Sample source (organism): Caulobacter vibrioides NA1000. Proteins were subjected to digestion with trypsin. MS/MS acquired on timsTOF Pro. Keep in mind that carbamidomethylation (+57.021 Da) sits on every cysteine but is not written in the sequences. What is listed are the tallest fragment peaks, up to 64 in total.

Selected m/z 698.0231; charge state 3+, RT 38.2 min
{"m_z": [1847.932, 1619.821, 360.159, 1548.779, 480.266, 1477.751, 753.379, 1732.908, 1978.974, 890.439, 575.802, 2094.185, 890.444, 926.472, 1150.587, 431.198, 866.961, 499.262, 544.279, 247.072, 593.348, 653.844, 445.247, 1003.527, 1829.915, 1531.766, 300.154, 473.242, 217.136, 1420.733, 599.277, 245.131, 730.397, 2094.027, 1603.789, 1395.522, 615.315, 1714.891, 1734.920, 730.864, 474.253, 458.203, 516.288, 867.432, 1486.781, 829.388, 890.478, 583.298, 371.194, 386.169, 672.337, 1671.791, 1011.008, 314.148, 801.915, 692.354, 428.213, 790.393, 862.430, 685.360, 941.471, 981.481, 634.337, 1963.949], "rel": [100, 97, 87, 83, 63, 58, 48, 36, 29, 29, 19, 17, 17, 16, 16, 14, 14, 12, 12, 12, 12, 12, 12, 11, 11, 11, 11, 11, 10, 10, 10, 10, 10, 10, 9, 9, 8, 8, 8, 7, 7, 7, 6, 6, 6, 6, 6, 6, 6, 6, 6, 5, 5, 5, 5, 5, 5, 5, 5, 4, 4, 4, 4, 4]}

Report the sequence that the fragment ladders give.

The uncharged mass of the precursor at m/z 698.0231 (3+) is 2091.047 Da.

y fragments, read from the C-terminus, starting with one water and one proton (19.018):
y(n) 480.266: +461.248 = an unread stretch
y(n) 593.348: +113.082 = L/I
y(n) 753.379: +160.031 = C(+57.02)
y(n) 890.444: +137.065 = H
y(n) 1003.527: +113.083 = L/I
y(n) 1150.587: +147.060 = F
y(n) 1420.733: +270.146 = a mass that would fit N + R
y(n) 1477.751: +57.018 = G
y(n) 1548.779: +71.028 = A
y(n) 1619.821: +71.042 = A
y(n) 1732.908: +113.087 = L/I
y(n) 1847.932: +115.024 = D
y(n) 1978.974: +131.042 = M
Between the last y ion and the whole peptide (MH+): 113.08 = L/I

b series, N-terminal residue first, counted from a proton (1.007):
b2 245.131: +244.124 = a mass that would fit F + P, or L/I + M
b3 360.159: +115.028 = D
b4 473.242: +113.083 = L/I
b5 544.279: +71.037 = A
b6 615.315: +71.036 = A
b7 672.337: +57.022 = G

Combined: LMDLAAG<270.146>FLHCL<461.248>. These steps give only the mass of each gap. Read L as L or I.

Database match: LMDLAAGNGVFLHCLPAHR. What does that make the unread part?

NGV accounts for the 270.146 gap (calc. 270.133).
PAHR accounts for the 461.248 gap (calc. 461.250).
Calculated mass 2091.051 Da; observed 2091.047 Da.

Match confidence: almost certain
Interpreted peaks: 217.136 [a2]; 245.131 [b2]; 247.072 [internal-MD]; 300.154 [internal-DLA]; 314.148 [internal-AAGN]; 360.159 [b3]; 371.194 [internal-DLAA]; 431.198 [internal-MDLA]; 445.247 [a4]; 473.242 [b4]; 480.266 [y4]; 516.288 [a5]; 544.279 [b5]; 575.802 [y9++]; 593.348 [y5]; 615.315 [b6]; 653.844 [y11++]; 672.337 [b7]; 692.354 [p-NH3+++]; 730.864 [y13-NH3++]; 753.379 [y6]; 866.961 [y16++]; 890.444 [y7]; 981.481 [y18-NH3++]; 1003.527 [y8]; 1150.587 [y9]; 1420.733 [y12]; 1477.751 [y13]; 1531.766 [y14-NH3]; 1548.779 [y14]; 1619.821 [y15]; 1732.908 [y16]; 1829.915 [y17-H2O]; 1847.932 [y17]; 1978.974 [y18]